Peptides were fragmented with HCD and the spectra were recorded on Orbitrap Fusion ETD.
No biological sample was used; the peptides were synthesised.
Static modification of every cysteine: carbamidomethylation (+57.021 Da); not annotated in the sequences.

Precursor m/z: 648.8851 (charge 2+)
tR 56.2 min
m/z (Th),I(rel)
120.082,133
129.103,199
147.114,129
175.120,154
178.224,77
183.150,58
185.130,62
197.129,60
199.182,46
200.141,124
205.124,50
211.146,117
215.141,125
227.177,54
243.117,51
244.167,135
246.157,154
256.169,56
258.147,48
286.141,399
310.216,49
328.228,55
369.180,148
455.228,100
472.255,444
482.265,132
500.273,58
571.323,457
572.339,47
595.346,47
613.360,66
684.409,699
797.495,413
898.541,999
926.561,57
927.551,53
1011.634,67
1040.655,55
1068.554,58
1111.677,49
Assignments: 175.120 -> y1 +R; 246.157 -> y2 +A; 472.255 -> y4 +PE; 571.323 -> y5 +V; 684.409 -> y6 +L; 797.495 -> y7 +L; 898.541 -> y8 +T; 1011.634 -> y9 +I; 286.141 -> b3 +GDL; 500.273 -> b5 +IT; 613.360 -> b6 +L; 455.228 -> y4-NH3; 482.265 -> b5-H2O; 595.346 -> b6-H2O; 258.147 -> a3; 197.129 -> internal VP; 199.182 -> internal LI-CO; 215.141 -> internal IT; 227.177 -> internal LI; 310.216 -> internal LVP; 328.228 -> internal LIT
Candidate peptides:
* GDLITLLVPEAR | 99%
Explained intensity: 74%
Bond coverage: 8 of 11
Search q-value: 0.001
Observed mass: 1295.756 Da
Peptide ends: one end was not made by the enzyme